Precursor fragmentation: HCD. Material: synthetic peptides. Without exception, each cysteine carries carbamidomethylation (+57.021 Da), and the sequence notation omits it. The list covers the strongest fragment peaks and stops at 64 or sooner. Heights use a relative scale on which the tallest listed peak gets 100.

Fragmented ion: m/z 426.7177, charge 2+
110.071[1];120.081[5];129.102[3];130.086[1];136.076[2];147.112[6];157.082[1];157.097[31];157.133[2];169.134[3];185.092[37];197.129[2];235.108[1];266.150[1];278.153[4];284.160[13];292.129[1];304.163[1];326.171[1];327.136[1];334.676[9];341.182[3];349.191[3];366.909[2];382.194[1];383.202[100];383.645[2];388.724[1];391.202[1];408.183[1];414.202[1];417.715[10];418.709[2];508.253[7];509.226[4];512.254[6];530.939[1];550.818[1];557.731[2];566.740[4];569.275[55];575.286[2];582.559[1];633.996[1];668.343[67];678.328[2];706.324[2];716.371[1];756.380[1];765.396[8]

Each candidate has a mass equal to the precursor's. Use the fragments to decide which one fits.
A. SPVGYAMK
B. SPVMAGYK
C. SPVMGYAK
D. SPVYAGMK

Selected: A, SPVGYAMK.

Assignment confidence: firm
Identified fragments: y1 = 147.112, y2 = 278.153, y3 = 349.191, y4 = 512.254, y5 = 569.275, y6 = 668.343, y6^2 = 334.676, y7 = 765.396, y7^2 = 383.202, b2 = 185.092, b3 = 284.160, b4 = 341.182, b6 = 575.286, b7 = 706.324, y1-H2O = 129.102, y1-NH3 = 130.086, b3-H2O = 266.150, a2 = 157.097, a7 = 678.328, precursor-H2O^2 = 417.715, internal-PV-CO = 169.134, internal-PV = 197.129, internal-YA = 235.108, internal-GYA = 292.129, imm Y = 136.076